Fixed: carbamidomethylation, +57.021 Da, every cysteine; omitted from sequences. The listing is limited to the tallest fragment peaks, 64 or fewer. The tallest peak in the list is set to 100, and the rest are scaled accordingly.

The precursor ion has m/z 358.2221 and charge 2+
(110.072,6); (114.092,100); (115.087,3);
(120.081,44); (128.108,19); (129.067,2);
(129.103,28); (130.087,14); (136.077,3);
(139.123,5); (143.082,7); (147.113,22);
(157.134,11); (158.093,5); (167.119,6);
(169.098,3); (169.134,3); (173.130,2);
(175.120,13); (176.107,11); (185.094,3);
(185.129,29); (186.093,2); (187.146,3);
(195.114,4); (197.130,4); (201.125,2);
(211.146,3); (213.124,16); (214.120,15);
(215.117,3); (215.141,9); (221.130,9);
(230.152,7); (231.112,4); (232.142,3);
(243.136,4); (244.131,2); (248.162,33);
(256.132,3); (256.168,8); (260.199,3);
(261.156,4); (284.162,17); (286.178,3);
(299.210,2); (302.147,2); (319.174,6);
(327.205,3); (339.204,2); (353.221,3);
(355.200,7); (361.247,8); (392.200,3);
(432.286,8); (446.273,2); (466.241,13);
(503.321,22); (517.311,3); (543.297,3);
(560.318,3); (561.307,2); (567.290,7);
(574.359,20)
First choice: [+42.0106]-VAAALTK [highly likely]
Molecular formula: C32H58N8O10; Calculated monoisotopic mass: 714.4276 Da; Mass error: +2.9 ppm; Backbone bonds with an ion: 6 of 6; Observed mass: 714.430 Da; Residues the ladder does not order: none
Annotation: 147.113 = y1+; 248.162 = y2+; 361.247 = y3+; 432.286 = y4+; 503.321 = y5+; 574.359 = y6+; 213.124 = b2+; 284.162 = b3+; 355.200 = b4+; 129.103 = y1-H2O+; 130.087 = y1-NH3+; 230.152 = y2-H2O+; 195.114 = b2-H2O+; 114.092 = a1+; 185.129 = a2+; 256.168 = a3+; 327.205 = a4+; 115.087 = int. AA-CO; 143.082 = int. AA; 187.146 = int. LT-CO; 197.130 = int. LT-H2O; 214.120 = int. AAA; 215.141 = int. LT; 286.178 = int. ALT

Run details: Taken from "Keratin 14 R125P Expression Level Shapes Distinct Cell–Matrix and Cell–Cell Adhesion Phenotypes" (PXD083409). The sample under study is from Homo sapiens. Cells grown 72 h, crosslinked with DTBP, lysed in RIPA, cell bodies washed off, adhesion complexes scraped, acetone-precipitated, in-gel trypsin digested; nanoLC-MS/MS (UltiMate 3000, Q Exactive HF, 60 min gradient), Mascot/Scaffold spectral counting. Digestion enzyme: trypsin. Recorded on Q Exactive HF.